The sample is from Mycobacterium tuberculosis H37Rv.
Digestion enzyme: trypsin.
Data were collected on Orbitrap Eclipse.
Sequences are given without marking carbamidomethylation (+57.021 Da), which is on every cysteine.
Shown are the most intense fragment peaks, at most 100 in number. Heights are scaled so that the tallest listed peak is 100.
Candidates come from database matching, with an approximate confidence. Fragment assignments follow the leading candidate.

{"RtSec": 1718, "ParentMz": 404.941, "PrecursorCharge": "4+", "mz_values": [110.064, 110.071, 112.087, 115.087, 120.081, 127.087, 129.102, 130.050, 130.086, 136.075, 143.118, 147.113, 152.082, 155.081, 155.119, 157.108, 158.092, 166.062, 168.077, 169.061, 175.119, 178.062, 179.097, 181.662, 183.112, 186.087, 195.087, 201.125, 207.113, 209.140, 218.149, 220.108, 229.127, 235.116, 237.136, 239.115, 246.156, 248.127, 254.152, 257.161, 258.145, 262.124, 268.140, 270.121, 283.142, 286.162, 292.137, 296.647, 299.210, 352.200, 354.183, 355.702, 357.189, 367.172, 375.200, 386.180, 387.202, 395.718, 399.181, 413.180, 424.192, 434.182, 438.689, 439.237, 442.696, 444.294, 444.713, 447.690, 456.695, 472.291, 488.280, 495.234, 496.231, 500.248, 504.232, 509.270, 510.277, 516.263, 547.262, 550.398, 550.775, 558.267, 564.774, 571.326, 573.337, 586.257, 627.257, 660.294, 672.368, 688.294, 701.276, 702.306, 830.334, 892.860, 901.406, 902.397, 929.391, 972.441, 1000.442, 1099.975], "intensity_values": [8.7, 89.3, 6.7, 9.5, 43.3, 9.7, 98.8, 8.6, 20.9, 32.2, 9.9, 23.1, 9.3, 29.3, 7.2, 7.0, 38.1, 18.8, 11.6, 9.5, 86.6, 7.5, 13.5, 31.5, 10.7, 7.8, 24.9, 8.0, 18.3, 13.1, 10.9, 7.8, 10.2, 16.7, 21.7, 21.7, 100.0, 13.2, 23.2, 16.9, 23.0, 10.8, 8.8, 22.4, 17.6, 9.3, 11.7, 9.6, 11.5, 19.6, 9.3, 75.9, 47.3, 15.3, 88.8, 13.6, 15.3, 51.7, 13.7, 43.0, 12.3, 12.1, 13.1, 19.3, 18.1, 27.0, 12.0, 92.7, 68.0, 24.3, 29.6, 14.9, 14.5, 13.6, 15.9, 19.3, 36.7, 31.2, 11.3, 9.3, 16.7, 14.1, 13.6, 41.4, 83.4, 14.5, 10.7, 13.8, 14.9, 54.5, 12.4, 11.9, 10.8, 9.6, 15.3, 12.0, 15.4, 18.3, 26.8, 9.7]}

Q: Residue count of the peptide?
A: Peptide length = 15 residues.

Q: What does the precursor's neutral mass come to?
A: The m/z less the proton mass (1.00728), all multiplied by 4, is 1615.735 Da.

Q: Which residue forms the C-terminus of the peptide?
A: Asparagine (N).

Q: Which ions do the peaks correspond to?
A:
270.121  y2 +HN
367.172  y3 +P
424.192  y4 +G
495.234  y5 +A
296.647  y6 2+ +P
688.294  b6
413.180  b7 2+ +H
456.695  b8 2+ +S
268.140  b2-H2O
447.690  b8-H2O 2+
504.232  b9-H2O 2+
660.294  a6
110.071  H immonium
112.087  R-NH3 immonium

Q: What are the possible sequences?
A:
* ERGESEHSIPAGPHN, confident, 99%